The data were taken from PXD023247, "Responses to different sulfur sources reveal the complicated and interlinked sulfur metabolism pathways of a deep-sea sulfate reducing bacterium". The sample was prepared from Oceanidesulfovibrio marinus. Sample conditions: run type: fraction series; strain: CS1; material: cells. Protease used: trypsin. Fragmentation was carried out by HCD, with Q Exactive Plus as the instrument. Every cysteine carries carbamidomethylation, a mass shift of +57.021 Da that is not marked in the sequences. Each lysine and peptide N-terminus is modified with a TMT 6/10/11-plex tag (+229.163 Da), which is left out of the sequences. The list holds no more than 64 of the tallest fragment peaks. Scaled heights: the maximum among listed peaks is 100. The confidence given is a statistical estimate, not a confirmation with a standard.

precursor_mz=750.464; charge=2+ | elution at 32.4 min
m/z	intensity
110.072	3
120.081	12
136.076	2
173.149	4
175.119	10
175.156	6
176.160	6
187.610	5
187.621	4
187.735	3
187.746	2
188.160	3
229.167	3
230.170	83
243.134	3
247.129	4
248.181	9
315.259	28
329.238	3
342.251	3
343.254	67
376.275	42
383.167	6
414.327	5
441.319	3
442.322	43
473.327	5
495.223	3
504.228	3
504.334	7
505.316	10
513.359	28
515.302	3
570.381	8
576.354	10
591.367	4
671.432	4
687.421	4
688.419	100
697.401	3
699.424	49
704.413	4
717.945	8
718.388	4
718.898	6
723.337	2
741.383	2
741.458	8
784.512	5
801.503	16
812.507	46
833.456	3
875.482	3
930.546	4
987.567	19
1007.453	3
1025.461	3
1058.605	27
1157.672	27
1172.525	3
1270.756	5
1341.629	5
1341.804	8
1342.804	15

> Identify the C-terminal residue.
Residue: lysine (K).

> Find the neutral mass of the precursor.
The value is 1498.913 Da, the product of (m/z − 1.00728) and 2.

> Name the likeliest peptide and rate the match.
IVAGEIPSQK
ID confidence: 99%
Runners-up: none found

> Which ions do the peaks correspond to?
whole tag at 230.170, int(EI) at 243.134, a_1 at 315.259, b_1 at 343.254, y_1 at 376.275, a_2 at 414.327, b_2 at 442.322, y_2 at 504.334, b_3 at 513.359, b_4 at 570.381, y_3 at 591.367, a_5 at 671.432, y_4 at 688.419, b_5 at 699.424, precursor-H2O++ at 741.458, a_6 at 784.512, y_5 at 801.503, b_6 at 812.507, y_6 at 930.546, y_7 at 987.567, y_8 at 1058.605, y_9 at 1157.672

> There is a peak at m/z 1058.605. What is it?
The ion observed at m/z 1058.605 is y_8. It represents the last 8 residues (AGEIPSQK), charge 1+.

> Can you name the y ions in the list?
y1, y2, y3, y4, y5, y6, y7, y8 and y9.